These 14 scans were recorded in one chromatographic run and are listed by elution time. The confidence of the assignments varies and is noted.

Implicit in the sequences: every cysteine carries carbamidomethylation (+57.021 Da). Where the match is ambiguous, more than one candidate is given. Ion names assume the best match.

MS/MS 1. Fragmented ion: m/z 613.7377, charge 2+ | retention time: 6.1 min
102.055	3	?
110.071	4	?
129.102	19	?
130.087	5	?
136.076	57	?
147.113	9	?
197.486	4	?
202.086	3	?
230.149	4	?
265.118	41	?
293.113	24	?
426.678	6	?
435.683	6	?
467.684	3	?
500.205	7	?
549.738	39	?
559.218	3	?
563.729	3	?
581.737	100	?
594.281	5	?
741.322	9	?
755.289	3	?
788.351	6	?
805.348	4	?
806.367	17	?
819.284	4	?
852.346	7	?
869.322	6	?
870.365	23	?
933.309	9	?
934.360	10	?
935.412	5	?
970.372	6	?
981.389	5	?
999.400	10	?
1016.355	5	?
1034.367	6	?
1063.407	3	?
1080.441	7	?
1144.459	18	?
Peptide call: none found

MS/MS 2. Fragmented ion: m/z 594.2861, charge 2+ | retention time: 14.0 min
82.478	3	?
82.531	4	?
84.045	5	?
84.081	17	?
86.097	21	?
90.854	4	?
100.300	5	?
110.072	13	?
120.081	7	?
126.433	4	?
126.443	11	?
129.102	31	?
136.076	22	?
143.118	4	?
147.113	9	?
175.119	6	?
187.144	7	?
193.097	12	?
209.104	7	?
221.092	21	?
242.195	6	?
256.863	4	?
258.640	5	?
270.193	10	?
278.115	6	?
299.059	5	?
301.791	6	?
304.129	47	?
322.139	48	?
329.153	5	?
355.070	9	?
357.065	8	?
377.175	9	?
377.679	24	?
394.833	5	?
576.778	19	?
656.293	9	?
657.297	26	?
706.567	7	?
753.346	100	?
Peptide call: unassigned

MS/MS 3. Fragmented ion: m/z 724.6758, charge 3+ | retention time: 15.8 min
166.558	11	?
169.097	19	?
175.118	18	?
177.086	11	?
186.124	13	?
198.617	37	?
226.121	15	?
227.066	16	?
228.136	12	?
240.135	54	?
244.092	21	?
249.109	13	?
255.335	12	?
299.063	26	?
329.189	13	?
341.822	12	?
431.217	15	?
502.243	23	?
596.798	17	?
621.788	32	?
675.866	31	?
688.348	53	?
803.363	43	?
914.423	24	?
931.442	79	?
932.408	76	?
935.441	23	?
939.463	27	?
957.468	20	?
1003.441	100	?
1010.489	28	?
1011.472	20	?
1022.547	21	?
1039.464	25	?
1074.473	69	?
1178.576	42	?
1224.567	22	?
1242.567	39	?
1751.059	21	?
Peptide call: unidentified

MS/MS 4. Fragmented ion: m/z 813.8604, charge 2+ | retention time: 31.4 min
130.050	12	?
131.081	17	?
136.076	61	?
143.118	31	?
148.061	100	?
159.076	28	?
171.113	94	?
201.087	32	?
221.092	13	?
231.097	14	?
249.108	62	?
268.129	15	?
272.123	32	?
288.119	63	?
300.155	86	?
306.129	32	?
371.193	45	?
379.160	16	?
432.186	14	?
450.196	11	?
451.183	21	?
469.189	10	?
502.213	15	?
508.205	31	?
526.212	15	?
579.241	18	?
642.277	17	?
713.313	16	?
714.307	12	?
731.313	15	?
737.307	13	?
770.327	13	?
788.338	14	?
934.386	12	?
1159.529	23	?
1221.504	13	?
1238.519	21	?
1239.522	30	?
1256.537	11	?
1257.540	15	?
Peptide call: unassigned

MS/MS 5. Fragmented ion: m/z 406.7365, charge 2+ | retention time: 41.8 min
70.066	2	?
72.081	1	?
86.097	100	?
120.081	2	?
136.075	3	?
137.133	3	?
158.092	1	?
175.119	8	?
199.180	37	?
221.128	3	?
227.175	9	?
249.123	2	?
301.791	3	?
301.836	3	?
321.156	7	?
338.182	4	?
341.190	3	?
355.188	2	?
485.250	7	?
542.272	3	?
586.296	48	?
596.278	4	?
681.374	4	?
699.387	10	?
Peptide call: no reliable match

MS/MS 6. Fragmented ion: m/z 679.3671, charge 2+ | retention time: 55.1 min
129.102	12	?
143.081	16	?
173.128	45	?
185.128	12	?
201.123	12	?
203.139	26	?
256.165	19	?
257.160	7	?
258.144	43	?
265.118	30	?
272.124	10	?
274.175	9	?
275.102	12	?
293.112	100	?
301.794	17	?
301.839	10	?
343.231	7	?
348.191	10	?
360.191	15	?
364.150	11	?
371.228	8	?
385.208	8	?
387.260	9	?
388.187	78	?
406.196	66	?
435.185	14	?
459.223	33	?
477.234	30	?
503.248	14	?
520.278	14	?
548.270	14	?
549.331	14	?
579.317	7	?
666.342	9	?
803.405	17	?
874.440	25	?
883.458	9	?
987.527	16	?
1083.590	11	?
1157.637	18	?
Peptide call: no reliable match
A peptide near this m/z would explain some peaks: SIGLIAHYLDQK (2+), giving b2 201.123, b3 258.144, b4 371.228, y5 666.342, y6 803.405, y7 874.440, y8 987.527, b10 1083.590, y10 1157.637

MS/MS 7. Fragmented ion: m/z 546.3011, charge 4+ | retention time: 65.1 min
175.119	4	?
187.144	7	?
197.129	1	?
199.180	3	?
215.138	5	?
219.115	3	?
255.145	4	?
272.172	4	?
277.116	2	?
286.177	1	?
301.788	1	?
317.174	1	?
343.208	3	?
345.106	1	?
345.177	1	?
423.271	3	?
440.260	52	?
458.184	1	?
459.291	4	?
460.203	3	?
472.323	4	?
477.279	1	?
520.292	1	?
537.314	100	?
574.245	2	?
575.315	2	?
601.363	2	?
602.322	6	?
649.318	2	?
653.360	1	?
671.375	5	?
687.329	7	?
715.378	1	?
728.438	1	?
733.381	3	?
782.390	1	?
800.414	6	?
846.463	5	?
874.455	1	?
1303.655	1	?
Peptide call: none found

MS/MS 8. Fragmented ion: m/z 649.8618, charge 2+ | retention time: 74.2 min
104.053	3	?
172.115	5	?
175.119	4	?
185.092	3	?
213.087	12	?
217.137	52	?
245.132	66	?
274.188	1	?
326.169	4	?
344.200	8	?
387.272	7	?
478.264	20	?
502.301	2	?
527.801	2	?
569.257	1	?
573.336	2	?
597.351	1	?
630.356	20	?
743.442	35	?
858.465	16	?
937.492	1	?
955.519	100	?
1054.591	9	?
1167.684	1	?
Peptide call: none found

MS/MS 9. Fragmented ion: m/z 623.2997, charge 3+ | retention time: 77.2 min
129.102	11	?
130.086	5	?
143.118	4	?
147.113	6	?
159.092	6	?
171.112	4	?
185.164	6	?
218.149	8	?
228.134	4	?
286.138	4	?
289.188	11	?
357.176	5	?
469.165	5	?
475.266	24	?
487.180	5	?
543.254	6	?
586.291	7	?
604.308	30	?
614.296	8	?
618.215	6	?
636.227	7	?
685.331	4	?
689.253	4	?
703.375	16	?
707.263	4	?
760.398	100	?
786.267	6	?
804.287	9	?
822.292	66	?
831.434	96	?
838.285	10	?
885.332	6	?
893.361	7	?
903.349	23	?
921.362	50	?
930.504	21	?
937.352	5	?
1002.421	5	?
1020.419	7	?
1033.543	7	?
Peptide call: none found

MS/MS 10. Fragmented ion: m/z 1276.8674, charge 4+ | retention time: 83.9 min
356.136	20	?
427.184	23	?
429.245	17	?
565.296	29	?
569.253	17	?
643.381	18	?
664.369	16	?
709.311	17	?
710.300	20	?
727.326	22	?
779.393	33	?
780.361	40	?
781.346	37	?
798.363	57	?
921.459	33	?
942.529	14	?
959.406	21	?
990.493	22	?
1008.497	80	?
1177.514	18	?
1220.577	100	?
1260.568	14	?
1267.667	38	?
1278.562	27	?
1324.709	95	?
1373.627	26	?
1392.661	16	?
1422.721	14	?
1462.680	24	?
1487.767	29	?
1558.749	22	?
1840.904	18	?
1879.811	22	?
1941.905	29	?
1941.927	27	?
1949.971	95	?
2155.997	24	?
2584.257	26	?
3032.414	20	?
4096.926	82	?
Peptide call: unassigned
A peptide near this m/z would explain some peaks: HIATYEDEFATLAGDSSAPYTTYGPEVAEVTINPAK (3+), giving y4 429.245, y6 643.381, y9 942.529, b8 959.406, b10 1177.514, b11 1278.562, y13 1324.709, b13 1462.680, y14 1487.767

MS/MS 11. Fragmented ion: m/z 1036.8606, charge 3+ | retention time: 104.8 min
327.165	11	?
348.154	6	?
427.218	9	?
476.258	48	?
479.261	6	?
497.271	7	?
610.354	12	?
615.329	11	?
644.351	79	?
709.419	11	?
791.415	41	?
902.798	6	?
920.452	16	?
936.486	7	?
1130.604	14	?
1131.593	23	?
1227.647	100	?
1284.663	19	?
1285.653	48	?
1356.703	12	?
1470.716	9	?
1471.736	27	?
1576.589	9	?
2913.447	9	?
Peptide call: unidentified

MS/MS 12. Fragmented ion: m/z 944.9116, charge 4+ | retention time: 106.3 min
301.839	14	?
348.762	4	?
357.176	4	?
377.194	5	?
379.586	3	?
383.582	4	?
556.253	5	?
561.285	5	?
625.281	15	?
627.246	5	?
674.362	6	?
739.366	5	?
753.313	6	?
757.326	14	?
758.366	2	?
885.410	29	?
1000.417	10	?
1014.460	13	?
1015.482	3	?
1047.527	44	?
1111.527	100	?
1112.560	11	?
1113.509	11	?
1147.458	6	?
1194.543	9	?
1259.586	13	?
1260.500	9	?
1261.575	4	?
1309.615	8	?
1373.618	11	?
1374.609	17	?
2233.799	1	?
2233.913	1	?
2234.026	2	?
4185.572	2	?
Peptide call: no peptide assigned

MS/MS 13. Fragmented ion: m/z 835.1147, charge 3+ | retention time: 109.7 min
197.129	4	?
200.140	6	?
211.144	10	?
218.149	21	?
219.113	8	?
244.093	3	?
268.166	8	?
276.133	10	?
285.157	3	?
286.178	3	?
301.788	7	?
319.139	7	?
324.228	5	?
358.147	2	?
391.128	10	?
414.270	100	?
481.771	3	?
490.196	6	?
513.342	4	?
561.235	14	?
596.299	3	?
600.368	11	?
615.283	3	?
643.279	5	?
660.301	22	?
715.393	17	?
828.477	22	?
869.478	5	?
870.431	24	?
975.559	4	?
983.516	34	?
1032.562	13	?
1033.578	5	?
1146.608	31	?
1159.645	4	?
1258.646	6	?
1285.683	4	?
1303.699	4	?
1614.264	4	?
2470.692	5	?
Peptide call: unknown

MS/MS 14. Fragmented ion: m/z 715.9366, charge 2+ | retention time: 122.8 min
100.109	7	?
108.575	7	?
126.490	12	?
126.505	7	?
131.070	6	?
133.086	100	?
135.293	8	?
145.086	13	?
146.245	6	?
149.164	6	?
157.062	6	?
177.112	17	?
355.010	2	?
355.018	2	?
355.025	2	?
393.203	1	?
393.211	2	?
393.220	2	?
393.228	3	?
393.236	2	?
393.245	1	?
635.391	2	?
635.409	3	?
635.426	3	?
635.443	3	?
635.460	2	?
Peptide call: none found

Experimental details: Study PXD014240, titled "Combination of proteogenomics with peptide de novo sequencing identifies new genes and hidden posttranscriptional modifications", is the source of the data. The specimen is from Sordaria macrospora. The sample: strain: R19027 (wild type); genotype: wild type; genome: PRJNA391581; material: mycelium; time: 7 days; medium: BMM liquid medium; method: trypsin digestion, pH 8. The protein sample was treated with trypsin for digestion.